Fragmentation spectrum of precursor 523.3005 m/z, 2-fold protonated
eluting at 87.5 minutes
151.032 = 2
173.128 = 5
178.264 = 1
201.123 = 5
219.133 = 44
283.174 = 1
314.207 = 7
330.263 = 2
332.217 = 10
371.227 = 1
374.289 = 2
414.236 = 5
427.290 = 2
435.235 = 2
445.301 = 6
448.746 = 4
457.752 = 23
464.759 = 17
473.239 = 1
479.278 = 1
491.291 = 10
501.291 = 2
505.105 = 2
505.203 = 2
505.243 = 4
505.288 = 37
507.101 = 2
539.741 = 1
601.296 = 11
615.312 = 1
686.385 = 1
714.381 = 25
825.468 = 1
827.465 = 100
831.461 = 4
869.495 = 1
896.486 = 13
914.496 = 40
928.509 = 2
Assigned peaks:
ion	m/z
y2+ +SL	219.13
y3+ +L	332.22
y4+ +I	445.30
b4+	473.24
b5+ +Q	601.30
b6+ +I	714.38
b7+ +L	827.47
b8+ +S	914.50
y2-H2O+	201.12
y3-H2O+	314.21
y4-H2O+	427.29
y7-H2O+	831.46
y8-H2O+	928.51
b8-H2O+	896.49
a6+	686.39
int. PFEQI	615.31
Shortlist:
* VPFEQILSL: 95%
Chemical formula: C50H80N10O14; Mass error: +0.9 ppm; Intensity explained: 68%; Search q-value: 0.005; Observed mass: 1044.586 Da

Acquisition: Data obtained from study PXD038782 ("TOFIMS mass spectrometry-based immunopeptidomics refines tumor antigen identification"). Origin (species): Homo sapiens. The study implements ion mobility timsTOF mass spectrometry for immunopeptidomics of HLA-presented peptides and compares it with orbitrap-based immunopeptidomics on benign and malignant primary samples of solid tissue and hematological origin. Benign tissue immunopeptidomes were used to build reference databases and to identify tumor antigens. The sample: extract: HLA ligand immunoaffinity purification; method: Orbitrap Fusion Lumos DDA. Measurement was carried out with no protease digestion. Fragmentation technique: CID.